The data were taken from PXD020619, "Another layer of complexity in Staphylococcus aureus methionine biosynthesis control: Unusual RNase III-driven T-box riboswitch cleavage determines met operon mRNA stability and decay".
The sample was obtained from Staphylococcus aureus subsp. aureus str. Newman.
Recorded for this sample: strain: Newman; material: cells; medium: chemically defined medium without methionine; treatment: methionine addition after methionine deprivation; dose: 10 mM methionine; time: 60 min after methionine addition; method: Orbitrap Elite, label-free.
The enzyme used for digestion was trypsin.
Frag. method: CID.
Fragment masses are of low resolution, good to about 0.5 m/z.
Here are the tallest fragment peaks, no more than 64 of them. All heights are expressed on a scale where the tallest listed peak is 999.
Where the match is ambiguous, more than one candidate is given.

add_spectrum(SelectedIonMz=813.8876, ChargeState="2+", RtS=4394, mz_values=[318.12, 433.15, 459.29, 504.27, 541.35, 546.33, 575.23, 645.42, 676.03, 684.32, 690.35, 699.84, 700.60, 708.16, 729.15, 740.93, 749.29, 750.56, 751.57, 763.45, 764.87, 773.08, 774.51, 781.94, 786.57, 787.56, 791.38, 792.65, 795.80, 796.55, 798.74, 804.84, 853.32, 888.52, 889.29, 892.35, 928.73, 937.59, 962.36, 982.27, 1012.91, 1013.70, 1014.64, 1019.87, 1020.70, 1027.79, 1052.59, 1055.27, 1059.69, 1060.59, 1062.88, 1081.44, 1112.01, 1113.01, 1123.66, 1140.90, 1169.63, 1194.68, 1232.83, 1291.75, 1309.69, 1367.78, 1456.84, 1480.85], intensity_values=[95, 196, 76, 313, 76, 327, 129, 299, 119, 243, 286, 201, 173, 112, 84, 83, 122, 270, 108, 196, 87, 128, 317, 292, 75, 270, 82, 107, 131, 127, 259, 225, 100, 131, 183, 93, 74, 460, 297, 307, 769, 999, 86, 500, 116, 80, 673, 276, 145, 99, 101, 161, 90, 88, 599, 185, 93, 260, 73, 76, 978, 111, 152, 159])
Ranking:
  (cam)-IM(ox)DAADYEVSQAIK - 85%
Chemical formula: C69H111N17O26S
Theoretical neutral mass: 1625.7607 Da
Share of listed intensity explained: 43%
Bonds covered: 12 of 13
Precursor neutral mass: 1625.761 Da
Residues the ladder does not order: Q11-A12
What each peak is: y12+ 1309.69; y9+ 1052.59; y10+ 1123.66; y8+ 937.59; y5+ 546.33; y7+ 774.51; b4+ 504.27; y6+ 645.42; b6+ 690.35; y11+ 1194.68; precursor-H2O++ 804.84; b3+ 433.15; b9+ 1081.44; b13+ 1480.85; y13+ 1456.84; b5+ 575.23; b12+ 1367.78; b7+ 853.32; b2+ 318.12; y13++ 729.15; y4+ 459.29; y12-H2O+ 1291.75